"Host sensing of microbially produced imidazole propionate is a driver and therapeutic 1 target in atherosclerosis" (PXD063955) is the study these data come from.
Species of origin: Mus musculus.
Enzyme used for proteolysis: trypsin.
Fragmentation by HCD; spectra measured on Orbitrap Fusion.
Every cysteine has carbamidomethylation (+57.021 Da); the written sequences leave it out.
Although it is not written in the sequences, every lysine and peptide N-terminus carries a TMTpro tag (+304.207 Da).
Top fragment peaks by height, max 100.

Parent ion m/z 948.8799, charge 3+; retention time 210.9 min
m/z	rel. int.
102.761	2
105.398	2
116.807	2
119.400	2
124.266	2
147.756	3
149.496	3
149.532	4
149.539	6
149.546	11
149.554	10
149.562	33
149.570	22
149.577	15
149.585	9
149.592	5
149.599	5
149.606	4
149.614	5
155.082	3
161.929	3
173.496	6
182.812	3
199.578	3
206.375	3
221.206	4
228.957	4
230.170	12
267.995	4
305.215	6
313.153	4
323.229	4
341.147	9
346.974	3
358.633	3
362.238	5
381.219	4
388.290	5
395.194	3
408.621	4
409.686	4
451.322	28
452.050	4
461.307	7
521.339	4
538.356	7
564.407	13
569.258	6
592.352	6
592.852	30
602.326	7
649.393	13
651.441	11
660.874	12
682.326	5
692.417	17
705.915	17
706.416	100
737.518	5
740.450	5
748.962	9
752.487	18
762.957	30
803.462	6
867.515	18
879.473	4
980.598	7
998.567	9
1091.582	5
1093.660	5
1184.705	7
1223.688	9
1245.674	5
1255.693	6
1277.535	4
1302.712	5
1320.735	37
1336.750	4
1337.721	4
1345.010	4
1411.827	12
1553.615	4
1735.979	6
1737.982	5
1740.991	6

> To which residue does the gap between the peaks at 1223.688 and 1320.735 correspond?
The difference is 97.047, which corresponds to proline (P), residue mass 97.053.

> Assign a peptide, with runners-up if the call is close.
KQGFDLNIPGGEIDTSLK
Estimated confidence: almost certain, 99%
Other possibilities: n/a

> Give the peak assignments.
706.416 b7²⁺
1320.735 y10
592.852 b5²⁺
762.957 b8²⁺
451.322 y1
867.515 y5
752.487 y4
649.393 b6²⁺
564.407 y2
1411.827 b7
660.874 y10²⁺
651.441 y3
1223.688 y9
341.147 int PGGE
980.598 y6
1184.705 b5
569.258 int PGGEID
305.215 tag ion
737.518 b1
155.082 int PG

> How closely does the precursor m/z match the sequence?
Theoretical m/z 948.8811; mass error -1.3 ppm.

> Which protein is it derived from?
AHNAK nucleoprotein (Ahnak, E9Q616), residues 4819 to 4836.